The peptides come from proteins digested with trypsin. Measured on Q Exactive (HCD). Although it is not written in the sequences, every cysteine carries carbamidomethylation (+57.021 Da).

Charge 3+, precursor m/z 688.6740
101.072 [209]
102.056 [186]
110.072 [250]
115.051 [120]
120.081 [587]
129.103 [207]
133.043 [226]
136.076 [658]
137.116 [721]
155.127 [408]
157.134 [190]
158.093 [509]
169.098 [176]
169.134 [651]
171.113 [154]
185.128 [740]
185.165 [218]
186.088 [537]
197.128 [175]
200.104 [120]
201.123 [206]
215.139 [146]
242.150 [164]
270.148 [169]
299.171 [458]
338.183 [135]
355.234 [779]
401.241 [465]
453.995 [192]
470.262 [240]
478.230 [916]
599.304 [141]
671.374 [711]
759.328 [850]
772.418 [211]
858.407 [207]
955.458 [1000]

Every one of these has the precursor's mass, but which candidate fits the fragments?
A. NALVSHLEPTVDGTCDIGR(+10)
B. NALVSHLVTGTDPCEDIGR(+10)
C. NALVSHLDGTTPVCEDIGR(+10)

(C)
Compare the matched b and y ions: 6 for A, 8 for B and 10 for C.

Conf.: 0.99
Ions assigned: 955.46 y8 | 478.23 y8++ | 355.23 y3 | 185.13 y1 | 169.13 int PV-CO | 186.09 b2 | 158.09 a2 | 299.17 b3 | 110.07 imm. H | 470.26 y4 | 133.04 imm. C(cam) | 858.41 y7 | 102.06 imm. E | 197.13 int PV | 242.15 y2 | 171.11 int IG | 599.30 y5 | 338.18 int SHL